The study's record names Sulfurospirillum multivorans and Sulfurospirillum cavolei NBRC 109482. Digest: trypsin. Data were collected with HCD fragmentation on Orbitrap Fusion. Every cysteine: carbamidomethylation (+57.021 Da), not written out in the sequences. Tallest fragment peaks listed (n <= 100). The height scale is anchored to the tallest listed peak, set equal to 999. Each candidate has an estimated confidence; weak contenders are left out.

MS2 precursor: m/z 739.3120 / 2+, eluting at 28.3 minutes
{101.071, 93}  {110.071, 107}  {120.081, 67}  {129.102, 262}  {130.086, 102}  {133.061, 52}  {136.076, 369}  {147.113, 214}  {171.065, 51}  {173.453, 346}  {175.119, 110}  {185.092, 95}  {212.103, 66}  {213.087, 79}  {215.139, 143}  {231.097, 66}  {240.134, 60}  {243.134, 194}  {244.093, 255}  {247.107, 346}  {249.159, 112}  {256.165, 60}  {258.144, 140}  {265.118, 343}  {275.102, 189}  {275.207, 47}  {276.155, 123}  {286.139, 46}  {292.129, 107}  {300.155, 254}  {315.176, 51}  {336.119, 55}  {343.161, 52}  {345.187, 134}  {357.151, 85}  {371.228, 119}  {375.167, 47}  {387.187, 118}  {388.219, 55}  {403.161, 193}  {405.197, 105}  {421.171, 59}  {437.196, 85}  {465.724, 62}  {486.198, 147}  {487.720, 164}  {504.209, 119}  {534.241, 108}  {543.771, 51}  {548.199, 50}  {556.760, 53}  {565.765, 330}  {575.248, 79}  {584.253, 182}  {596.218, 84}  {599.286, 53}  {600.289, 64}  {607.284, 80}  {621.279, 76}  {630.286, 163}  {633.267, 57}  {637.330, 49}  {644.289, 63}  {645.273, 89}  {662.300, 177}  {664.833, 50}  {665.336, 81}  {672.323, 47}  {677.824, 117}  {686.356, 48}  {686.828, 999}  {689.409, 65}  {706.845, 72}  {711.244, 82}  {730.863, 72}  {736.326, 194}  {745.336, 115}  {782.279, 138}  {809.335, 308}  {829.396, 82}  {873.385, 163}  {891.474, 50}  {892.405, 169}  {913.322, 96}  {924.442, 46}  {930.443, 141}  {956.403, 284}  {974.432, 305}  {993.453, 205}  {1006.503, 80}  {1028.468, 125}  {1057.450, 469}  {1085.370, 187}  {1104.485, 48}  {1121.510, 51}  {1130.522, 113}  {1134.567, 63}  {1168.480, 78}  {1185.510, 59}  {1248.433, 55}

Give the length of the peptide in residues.
It contains 11 residues.

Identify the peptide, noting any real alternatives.
EYQTFM[Oxidation]QEEEK, probability 99%

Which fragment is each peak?
1057.45,y8
136.08,Y immonium
265.12,a2
809.34,y6
956.40,y7
129.10,y1-18
147.11,y1
993.45,y8-64
403.16,b3-18
275.10,b2-18
584.25,y9-18^2
662.30,y5
892.41,y7-64
258.14,y2-18
276.16,y2
504.21,b4-18
387.19,y3-18
745.34,y6-64
534.24,y4
405.20,y3
130.09,y1-17
101.07,Q immonium
645.27,y5-17
1168.48,y9-17
120.08,F immonium
644.29,y5-18
1185.51,y9
421.17,b3
1121.51,y9-64

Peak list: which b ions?
b3.